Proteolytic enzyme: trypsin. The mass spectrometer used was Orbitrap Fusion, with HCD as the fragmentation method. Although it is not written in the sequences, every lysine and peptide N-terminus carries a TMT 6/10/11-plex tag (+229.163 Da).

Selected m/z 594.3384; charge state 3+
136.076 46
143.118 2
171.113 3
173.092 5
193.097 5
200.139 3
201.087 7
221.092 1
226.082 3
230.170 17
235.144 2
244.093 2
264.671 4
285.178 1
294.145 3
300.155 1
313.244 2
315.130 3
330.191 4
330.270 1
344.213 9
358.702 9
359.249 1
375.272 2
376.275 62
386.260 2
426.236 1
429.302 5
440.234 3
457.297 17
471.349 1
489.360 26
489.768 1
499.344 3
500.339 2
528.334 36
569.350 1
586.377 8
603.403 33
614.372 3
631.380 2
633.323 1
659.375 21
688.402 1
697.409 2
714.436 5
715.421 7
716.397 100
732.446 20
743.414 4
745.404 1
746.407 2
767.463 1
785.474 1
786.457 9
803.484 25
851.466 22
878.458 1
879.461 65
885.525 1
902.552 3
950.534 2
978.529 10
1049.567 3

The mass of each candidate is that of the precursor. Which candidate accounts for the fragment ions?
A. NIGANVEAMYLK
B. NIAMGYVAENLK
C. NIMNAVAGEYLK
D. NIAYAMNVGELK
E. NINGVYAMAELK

Selected: B, NIAMGYVAENLK. Matched b and y fragment ions: 4 for A, 14 for B, 4 for C, 5 for D and 4 for E.

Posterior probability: 0.99
Labelled peaks:
136.076  immonium Y
143.118  internal VA-CO
171.113  internal VA
173.092  internal AE-CO
193.097  internal GY-CO
201.087  internal AE
221.092  internal GY
226.082  internal EN-H2O
230.170  whole tag
244.093  internal EN
300.155  internal VAE
315.130  internal AEN
344.213  b1+
359.249  y1-NH3+
376.275  y1+
429.302  a2+
457.297  b2+
471.349  y2-H2O+
489.360  y2+
500.339  a3+
528.334  b3+
586.377  y3-NH3+
603.403  y3+
631.380  a4+
659.375  b4+
688.402  a5+
714.436  y4-H2O+
715.421  y4-NH3+
716.397  b5+
732.446  y4+
785.474  y5-H2O+
786.457  y5-NH3+
803.484  y5+
851.466  a6+
879.461  b6+
885.525  y6-NH3+
902.552  y6+
950.534  a7+
978.529  b7+
1049.567  b8+